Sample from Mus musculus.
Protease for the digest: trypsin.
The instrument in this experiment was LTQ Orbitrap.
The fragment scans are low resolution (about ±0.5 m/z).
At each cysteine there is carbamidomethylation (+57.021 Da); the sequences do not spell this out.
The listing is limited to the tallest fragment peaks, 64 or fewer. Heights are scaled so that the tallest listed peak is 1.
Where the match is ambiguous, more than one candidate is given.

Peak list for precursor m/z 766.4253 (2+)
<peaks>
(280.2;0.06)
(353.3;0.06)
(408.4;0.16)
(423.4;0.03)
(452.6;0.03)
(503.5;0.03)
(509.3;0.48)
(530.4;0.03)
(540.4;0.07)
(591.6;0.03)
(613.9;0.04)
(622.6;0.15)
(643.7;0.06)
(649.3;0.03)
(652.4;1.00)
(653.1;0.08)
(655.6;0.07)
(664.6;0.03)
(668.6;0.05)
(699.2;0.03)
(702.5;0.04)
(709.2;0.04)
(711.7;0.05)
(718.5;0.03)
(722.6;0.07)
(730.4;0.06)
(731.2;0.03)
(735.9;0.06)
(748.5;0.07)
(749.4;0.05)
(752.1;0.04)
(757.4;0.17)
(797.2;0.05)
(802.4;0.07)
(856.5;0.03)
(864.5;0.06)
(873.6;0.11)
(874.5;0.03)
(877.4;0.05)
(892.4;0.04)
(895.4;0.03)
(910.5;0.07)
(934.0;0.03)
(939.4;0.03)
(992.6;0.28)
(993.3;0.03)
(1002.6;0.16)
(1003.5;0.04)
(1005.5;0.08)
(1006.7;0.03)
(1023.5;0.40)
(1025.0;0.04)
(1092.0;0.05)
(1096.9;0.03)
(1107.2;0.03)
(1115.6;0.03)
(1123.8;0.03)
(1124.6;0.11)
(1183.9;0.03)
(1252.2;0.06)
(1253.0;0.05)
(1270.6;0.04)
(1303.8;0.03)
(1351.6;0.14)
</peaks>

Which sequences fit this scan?
DLPDVQELITQVR(+6) (high, 99%)

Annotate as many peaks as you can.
[(280.2, "y2"), (408.4, "y3"), (509.3, "y4"), (540.4, "b5"), (622.6, "y5"), (652.4, "y11++"), (718.5, "y6-NH3"), (757.4, "precursor-H2O++"), (864.5, "y7"), (892.4, "b8-H2O"), (910.5, "b8"), (992.6, "y8"), (1005.5, "b9-H2O"), (1023.5, "b9"), (1124.6, "b10"), (1303.8, "y11"), (1351.6, "b12")]